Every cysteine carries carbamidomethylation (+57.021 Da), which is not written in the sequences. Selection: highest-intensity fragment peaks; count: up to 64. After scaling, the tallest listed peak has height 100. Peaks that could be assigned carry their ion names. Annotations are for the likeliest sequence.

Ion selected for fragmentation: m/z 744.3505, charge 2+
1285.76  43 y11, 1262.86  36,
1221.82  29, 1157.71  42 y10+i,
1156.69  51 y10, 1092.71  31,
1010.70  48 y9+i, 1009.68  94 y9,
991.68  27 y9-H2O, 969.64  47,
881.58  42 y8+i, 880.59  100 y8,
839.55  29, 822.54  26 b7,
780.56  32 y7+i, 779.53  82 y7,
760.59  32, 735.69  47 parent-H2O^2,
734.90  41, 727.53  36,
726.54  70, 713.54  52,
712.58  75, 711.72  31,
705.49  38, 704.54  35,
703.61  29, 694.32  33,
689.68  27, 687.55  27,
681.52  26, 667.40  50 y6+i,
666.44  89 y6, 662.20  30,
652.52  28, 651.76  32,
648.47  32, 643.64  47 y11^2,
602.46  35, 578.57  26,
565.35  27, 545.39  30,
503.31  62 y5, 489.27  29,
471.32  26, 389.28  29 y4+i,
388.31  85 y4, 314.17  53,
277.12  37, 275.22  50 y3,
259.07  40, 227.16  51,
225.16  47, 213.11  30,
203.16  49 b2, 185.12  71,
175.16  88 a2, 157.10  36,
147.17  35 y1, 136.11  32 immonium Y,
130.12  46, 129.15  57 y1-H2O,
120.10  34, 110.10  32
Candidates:
1. TTEM(ox)ETLYDLGAK (very strong)
Monoisotopic mass: 1486.6861 Da
Precursor mass error: +0.2 ppm
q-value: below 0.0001
Order taken from the database: G11-A12

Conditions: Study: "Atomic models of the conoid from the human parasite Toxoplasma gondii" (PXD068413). Sample: Toxoplasma gondii. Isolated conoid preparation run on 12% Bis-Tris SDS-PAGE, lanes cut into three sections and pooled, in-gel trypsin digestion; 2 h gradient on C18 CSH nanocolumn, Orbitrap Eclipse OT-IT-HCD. Digestion protease: trypsin. MS/MS acquired on Orbitrap Eclipse. Low-resolution MS/MS; allow 0.5 m/z on fragment masses.